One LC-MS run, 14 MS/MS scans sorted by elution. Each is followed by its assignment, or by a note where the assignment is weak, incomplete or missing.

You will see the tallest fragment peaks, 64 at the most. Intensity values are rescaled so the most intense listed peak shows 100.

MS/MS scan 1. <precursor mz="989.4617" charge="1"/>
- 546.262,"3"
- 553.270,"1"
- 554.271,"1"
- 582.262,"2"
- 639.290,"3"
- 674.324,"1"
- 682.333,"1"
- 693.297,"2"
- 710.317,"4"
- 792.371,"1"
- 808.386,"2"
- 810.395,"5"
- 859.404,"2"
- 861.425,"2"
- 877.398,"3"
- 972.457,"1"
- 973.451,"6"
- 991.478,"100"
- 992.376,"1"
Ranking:
1. DTVQHGAVY	probable
Fragment matches: 546.262: y5 | 674.324: y6 | 808.386: b8 | 972.457: parent-NH3

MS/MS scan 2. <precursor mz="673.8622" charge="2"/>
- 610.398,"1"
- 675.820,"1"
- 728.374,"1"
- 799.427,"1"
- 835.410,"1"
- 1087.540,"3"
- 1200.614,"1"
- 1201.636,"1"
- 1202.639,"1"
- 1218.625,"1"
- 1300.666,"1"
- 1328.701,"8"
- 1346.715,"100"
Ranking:
1. EIIRSEASSNLK	probable
Fragment matches: 799.427: b7 | 835.410: y8 | 1087.540: b10 | 1200.614: b11 | 1201.636: b11 isotope | 1202.639: b11 2nd isotope | 1346.715: parent

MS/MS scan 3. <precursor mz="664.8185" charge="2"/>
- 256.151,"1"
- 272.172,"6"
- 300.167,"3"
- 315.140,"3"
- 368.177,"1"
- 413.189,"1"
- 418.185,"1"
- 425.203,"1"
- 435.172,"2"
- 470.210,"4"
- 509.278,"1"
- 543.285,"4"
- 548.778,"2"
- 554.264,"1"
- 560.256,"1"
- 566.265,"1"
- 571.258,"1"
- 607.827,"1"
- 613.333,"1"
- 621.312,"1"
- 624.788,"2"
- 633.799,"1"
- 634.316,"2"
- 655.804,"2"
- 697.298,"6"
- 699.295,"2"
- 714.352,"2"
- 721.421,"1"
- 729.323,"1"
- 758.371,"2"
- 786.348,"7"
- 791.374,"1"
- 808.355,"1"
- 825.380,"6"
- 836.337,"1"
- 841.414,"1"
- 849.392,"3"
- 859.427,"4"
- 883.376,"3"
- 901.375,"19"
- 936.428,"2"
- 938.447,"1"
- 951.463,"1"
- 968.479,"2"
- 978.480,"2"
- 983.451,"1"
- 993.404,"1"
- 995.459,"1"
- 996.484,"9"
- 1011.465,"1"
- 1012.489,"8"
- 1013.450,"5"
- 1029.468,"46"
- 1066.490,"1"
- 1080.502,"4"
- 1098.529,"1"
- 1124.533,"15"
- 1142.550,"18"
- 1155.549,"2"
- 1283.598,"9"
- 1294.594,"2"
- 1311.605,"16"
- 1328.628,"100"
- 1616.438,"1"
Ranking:
1. WIKDSQTHQW	secure
Fragment matches: 272.172: a2 | 300.167: b2 | 315.140: y2-H2O | 470.210: y3 | 543.285: b4 | 554.264: b9-NH3^2 | 571.258: y4 | 655.804: parent-H2O^2 | 758.371: b6 | 786.348: y6 | 841.414: b7-H2O | 859.427: b7 | 883.376: y7-H2O | 901.375: y7 | 968.479: a8 | 978.480: b8-H2O | 996.484: b8 | 1011.465: y8-H2O | 1029.468: y8 | 1124.533: b9 | 1142.550: y9 | 1328.628: parent

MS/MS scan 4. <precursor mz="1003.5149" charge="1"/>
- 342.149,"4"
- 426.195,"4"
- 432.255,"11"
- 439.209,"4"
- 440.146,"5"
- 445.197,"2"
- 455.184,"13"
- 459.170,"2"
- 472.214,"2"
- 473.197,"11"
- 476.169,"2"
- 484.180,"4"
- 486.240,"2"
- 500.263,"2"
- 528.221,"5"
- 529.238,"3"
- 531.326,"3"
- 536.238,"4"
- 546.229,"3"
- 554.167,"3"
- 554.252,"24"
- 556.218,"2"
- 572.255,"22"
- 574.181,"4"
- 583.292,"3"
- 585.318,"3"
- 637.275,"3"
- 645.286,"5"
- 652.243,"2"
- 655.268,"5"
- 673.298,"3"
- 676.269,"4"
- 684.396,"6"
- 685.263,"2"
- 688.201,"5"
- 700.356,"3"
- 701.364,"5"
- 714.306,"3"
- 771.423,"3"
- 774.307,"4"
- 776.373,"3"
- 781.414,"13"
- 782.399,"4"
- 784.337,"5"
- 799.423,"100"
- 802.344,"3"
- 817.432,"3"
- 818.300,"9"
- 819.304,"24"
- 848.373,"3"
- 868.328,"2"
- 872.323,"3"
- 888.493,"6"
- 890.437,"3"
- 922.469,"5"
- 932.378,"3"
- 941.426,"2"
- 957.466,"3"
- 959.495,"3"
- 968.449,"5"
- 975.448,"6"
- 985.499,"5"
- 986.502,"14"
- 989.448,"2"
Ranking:
1. DAQGTVKVW	favoured
2. GDDGKVKVW	outside chance
The fragments do not clearly separate these candidates.
Fragment matches, assuming the first: 432.255: y3 | 445.197: a5 | 455.184: b5-H2O | 473.197: b5 | 531.326: y4 | 554.252: b6-H2O | 572.255: b6 | 700.356: b7 | 771.423: a8 | 781.414: b8-H2O | 782.399: b8-NH3 | 799.423: b8 | 817.432: y7 | 888.493: y8 | 985.499: parent-H2O | 986.502: parent-NH3

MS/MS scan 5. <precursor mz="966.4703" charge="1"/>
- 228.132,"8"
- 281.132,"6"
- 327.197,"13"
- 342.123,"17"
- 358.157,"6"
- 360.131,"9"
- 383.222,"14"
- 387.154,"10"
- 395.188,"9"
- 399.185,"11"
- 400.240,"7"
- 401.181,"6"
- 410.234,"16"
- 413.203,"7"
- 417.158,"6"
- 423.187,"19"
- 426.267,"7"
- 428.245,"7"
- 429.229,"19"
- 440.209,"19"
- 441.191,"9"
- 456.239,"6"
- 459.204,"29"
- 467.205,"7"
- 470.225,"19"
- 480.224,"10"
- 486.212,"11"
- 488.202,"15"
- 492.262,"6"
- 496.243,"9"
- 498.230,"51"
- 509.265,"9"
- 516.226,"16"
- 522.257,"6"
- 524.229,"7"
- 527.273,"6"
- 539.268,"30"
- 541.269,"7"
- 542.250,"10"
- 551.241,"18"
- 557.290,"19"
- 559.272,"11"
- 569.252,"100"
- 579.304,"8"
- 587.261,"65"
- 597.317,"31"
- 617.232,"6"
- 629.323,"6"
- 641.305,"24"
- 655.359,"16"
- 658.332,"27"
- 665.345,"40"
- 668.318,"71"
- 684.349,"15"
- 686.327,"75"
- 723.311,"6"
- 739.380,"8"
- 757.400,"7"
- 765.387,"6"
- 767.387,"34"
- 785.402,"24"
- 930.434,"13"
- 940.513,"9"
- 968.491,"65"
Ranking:
1. EETVGAVVY	secure
Fragment matches: 228.132: int. VGA | 327.197: int. VGAV | 360.131: b3 | 441.191: b4-H2O | 459.204: b4 | 516.226: b5 | 559.272: a6 | 569.252: b6-H2O | 587.261: b6 | 658.332: a7 | 668.318: b7-H2O | 686.327: b7 | 757.400: a8 | 767.387: b8-H2O | 785.402: b8

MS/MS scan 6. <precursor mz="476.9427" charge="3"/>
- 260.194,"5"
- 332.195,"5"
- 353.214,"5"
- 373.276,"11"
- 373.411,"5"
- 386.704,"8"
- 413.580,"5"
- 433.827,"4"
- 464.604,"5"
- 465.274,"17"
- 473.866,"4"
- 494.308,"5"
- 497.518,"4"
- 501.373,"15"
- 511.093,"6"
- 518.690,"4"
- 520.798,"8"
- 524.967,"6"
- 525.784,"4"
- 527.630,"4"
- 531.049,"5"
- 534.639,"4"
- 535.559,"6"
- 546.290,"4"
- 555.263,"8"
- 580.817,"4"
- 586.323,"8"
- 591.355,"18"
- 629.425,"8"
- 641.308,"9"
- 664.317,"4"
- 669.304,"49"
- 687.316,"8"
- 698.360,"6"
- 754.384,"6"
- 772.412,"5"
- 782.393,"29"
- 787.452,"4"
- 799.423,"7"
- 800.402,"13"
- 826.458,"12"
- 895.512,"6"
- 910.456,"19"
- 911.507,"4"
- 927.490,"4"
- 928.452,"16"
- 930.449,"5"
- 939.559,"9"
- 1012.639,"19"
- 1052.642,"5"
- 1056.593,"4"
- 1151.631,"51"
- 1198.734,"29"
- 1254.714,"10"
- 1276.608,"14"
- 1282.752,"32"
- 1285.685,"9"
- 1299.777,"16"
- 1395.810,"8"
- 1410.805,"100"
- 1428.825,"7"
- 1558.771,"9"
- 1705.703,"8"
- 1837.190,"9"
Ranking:
1. ETWRNLQKIIK	secure
Fragment matches: 260.194: y2 | 373.276: y3 | 501.373: y4 | 555.263: b4-H2O | 591.355: y9-NH3^2 | 629.425: y5 | 669.304: b5-H2O | 687.316: b5 | 772.412: a6 | 782.393: b6-H2O | 800.402: b6 | 910.456: b7-H2O | 928.452: b7 | 1012.639: y8 | 1151.631: b9-H2O | 1198.734: y9 | 1299.777: y10 | 1428.825: parent

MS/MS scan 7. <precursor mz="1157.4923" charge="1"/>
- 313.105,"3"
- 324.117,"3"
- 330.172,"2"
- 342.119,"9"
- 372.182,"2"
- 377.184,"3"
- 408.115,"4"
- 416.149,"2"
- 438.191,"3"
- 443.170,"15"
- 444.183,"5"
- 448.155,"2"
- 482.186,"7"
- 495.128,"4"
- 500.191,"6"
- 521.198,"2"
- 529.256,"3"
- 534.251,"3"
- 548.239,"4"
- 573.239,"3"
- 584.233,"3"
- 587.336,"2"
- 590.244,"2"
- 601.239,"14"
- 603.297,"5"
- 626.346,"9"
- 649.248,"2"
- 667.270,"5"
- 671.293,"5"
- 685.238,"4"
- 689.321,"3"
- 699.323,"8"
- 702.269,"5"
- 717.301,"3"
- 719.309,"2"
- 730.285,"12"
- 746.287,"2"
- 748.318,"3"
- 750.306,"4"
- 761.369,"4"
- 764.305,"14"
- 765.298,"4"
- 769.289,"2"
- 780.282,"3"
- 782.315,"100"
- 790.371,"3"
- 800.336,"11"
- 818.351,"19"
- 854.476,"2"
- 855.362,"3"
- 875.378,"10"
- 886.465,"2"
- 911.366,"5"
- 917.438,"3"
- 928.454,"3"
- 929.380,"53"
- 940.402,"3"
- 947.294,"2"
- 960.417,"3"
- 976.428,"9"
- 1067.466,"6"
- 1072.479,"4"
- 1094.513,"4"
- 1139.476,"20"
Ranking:
1. EVFPEDTGTY	secure
Fragment matches: 443.170: int. PEDT | 500.191: int. PEDTG | 601.239: int. PEDTGT | 717.301: b6 | 764.305: y7-H2O | 765.298: y7-H2O isotope | 782.315: y7 | 800.336: b7-H2O | 818.351: b7 | 875.378: b8 | 911.366: y8-H2O | 929.380: y8 | 976.428: b9 | 1139.476: parent-H2O

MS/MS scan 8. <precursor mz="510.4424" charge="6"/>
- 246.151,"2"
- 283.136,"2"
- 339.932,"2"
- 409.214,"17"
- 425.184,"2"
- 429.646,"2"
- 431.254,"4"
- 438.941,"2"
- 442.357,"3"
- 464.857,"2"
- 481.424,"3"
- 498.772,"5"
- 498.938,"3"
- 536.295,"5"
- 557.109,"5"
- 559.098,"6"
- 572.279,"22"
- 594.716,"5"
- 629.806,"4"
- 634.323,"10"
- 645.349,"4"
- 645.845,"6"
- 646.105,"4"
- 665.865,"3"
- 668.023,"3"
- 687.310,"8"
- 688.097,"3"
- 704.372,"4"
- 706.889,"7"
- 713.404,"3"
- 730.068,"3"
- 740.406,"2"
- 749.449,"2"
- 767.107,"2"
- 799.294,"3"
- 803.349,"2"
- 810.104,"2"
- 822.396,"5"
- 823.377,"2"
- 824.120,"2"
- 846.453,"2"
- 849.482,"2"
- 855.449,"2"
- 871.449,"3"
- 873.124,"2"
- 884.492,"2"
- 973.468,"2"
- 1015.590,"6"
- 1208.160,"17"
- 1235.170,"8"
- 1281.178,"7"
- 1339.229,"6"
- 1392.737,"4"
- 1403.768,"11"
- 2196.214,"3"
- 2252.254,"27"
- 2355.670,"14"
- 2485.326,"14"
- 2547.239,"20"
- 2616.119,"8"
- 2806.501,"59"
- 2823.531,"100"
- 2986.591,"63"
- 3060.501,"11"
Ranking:
1. AYFKRYQVKFRRRREGKTDYYAR	probable
Fragment matches: 246.151: y2 | 409.214: y3 | 572.279: y4 | 629.806: y10^2 | 668.023: y15^3 | 687.310: y5 | 855.449: y13-NH3^2 | 973.468: y8 | 1235.170: b19-NH3^2 | 1403.768: y21-NH3^2 | 2252.254: b17-H2O | 2806.501: y21-NH3 | 2823.531: y21 | 2986.591: y22

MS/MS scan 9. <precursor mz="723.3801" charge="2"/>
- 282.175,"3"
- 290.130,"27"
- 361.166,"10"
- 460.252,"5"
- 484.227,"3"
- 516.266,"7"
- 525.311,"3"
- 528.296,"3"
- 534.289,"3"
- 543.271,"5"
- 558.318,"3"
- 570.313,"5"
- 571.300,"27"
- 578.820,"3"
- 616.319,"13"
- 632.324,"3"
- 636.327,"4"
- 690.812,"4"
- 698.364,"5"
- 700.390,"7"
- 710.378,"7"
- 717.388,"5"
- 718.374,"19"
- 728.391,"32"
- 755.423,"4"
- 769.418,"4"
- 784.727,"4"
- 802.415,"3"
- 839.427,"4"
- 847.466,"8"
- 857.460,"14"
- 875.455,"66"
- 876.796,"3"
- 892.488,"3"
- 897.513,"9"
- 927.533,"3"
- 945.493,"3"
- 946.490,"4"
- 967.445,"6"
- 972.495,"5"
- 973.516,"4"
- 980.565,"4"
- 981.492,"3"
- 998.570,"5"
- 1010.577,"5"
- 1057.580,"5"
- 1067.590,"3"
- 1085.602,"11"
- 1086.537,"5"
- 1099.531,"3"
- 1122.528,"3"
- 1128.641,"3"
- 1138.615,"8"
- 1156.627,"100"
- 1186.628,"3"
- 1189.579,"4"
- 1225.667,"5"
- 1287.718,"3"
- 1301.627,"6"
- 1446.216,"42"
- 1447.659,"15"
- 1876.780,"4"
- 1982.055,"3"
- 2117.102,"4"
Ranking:
1. ASTKGPSVFPLAPSS	secure
Fragment matches: 282.175: int. PLA | 290.130: y3 | 361.166: y4 | 534.289: b11-H2O^2 | 570.313: b12-NH3^2 | 571.300: y6 | 578.820: b12^2 | 700.390: y7-H2O | 710.378: b8-H2O | 718.374: y7 | 728.391: b8 | 847.466: a9 | 857.460: b9-H2O | 875.455: b9 | 972.495: b10 | 1067.590: b11-H2O | 1085.602: b11 | 1128.641: a12 | 1138.615: b12-H2O | 1156.627: b12 | 1186.628: y12 | 1287.718: y13

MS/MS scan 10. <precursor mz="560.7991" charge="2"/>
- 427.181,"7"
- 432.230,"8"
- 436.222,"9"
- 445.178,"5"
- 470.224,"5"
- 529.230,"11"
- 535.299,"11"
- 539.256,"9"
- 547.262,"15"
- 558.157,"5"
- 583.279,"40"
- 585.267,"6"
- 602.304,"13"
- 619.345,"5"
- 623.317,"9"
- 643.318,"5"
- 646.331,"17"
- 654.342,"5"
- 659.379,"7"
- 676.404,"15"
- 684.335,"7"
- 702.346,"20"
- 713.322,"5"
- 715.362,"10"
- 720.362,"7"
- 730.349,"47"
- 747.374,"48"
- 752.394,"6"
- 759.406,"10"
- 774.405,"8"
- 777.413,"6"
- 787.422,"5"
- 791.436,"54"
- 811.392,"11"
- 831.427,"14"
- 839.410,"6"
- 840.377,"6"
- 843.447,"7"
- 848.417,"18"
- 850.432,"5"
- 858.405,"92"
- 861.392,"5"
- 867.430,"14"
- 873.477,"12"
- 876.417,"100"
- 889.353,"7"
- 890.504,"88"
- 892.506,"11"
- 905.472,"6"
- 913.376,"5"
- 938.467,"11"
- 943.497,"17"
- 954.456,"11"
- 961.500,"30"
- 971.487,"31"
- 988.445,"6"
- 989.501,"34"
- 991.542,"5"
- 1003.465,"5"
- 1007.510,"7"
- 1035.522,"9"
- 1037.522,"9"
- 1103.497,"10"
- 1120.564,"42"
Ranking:
1. ETVDRFQIL	secure
Fragment matches: 427.181: b4-H2O | 432.230: int. RFQ | 547.262: int. DRFQ | 583.279: b5-H2O | 659.379: y5-NH3 | 676.404: y5 | 730.349: b6-H2O | 774.405: y6-NH3 | 791.436: y6 | 848.417: a7 | 858.405: b7-H2O | 873.477: y7-NH3 | 876.417: b7 | 890.504: y7 | 961.500: a8 | 971.487: b8-H2O | 989.501: b8 | 991.542: y8

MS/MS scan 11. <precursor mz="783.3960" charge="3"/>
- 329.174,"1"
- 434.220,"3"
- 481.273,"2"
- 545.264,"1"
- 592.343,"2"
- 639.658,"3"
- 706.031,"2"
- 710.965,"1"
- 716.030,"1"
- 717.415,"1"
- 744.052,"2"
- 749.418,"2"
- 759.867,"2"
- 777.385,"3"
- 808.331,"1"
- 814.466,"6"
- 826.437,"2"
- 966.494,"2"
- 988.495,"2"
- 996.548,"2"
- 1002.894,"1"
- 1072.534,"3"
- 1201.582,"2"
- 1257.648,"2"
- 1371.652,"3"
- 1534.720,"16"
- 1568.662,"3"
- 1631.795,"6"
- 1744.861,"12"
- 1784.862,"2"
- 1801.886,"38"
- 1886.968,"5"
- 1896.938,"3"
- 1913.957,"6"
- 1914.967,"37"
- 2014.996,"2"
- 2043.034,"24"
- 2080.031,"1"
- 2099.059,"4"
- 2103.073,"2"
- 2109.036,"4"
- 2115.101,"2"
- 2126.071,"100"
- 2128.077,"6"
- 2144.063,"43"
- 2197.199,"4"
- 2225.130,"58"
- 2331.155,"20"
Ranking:
1. HLVAYKNPAFDDYPLGLQTVS	probable
Fragment matches: 434.220: y4 | 717.415: y7 | 777.385: parent-H2O^3 | 814.466: y8 | 826.437: b7 | 1072.534: b19^2 | 1371.652: b12 | 1534.720: b13 | 1631.795: b14 | 1744.861: b15 | 1784.862: b16-NH3 | 1801.886: b16 | 1886.968: a17 | 1896.938: b17-H2O | 1914.967: b17 | 2043.034: b18 | 2080.031: y19-H2O | 2126.071: b19-H2O | 2144.063: b19 | 2225.130: b20-H2O

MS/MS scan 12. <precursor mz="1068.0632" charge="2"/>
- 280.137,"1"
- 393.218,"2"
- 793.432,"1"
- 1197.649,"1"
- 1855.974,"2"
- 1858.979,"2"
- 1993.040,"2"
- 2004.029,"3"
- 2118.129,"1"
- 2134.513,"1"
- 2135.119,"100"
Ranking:
1. AAHLPAEFTPAVHASLDKFL	probable
Fragment matches: 280.137: b3 | 393.218: b4 | 793.432: y7 | 1197.649: y11 | 1855.974: y17 | 1993.040: y18 | 2004.029: b19 | 2135.119: parent

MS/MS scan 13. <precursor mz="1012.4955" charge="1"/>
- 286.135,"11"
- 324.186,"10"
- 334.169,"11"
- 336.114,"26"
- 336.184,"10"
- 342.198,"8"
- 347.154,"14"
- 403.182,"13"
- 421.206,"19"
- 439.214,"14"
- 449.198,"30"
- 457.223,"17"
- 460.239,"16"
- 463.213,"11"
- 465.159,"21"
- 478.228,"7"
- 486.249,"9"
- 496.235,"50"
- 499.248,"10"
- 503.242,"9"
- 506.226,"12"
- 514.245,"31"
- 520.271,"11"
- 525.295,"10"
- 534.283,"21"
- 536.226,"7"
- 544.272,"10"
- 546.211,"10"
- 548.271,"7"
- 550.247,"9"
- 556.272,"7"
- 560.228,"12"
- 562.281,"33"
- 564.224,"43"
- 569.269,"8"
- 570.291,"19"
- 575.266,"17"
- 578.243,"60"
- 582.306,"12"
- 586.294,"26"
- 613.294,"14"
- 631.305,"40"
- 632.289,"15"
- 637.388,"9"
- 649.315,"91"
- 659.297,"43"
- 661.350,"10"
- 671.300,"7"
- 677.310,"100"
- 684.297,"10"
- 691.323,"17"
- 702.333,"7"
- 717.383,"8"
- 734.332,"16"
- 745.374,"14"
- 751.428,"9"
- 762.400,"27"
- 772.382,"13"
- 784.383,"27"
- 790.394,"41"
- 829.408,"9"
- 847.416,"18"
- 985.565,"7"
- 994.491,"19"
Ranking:
1. EVLDGYLGF	secure
Fragment matches: 286.135: int. LDG | 334.169: int. GYL | 336.114: int. DGY | 336.184: y3 | 342.198: b3 | 439.214: b4-H2O | 449.198: int. LDGY | 457.223: b4 | 486.249: a5 | 496.235: b5-H2O | 499.248: y4 | 514.245: b5 | 556.272: y5 | 649.315: a6 | 659.297: b6-H2O | 671.300: y6 | 677.310: b6 | 762.400: a7 | 772.382: b7-H2O | 784.383: y7 | 790.394: b7 | 829.408: b8-H2O | 847.416: b8 | 994.491: parent-H2O

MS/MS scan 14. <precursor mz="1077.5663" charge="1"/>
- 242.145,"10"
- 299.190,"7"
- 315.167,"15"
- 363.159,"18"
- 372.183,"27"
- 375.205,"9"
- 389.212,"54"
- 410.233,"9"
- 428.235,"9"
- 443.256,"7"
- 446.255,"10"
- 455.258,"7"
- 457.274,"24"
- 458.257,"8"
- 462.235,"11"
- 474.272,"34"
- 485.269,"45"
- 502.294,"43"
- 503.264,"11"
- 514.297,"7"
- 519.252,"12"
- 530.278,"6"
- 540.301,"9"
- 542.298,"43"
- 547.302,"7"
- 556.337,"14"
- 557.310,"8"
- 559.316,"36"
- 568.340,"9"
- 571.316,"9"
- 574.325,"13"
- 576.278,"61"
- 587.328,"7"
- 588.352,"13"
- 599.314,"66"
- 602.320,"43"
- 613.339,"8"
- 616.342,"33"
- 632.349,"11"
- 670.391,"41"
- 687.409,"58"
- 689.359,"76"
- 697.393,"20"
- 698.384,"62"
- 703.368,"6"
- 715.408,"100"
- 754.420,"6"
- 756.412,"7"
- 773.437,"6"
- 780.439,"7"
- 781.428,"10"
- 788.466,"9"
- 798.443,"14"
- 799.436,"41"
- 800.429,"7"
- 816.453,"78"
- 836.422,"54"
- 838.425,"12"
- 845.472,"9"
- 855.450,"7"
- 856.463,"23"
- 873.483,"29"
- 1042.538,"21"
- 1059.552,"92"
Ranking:
1. QLFIGGVTGW	secure
Fragment matches: 242.145: b2 | 315.167: int. GGVT | 363.159: y3 | 375.205: int. FIGG | 389.212: b3 | 462.235: y4 | 502.294: b4 | 519.252: y5 | 542.298: b5-NH3 | 559.316: b5 | 576.278: y6 | 588.352: a6 | 599.314: b6-NH3 | 616.342: b6 | 687.409: a7 | 689.359: y7 | 697.393: b7-H2O | 698.384: b7-NH3 | 715.408: b7 | 788.466: a8 | 798.443: b8-H2O | 799.436: b8-NH3 | 800.429: b8-NH3 isotope | 816.453: b8 | 836.422: y8 | 845.472: a9 | 855.450: b9-H2O | 856.463: b9-NH3 | 873.483: b9 | 1059.552: parent-H2O

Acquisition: The material is from Homo sapiens. Experimental condition: material: pleural effusion cells; clinical group: epithelioid malignant pleural mesothelioma; extract: HLA class I peptides (W6/32 immunoprecipitation). Sample preparation did not include digestion with a protease. MS instrument: Bruker Daltonics timsTOF series.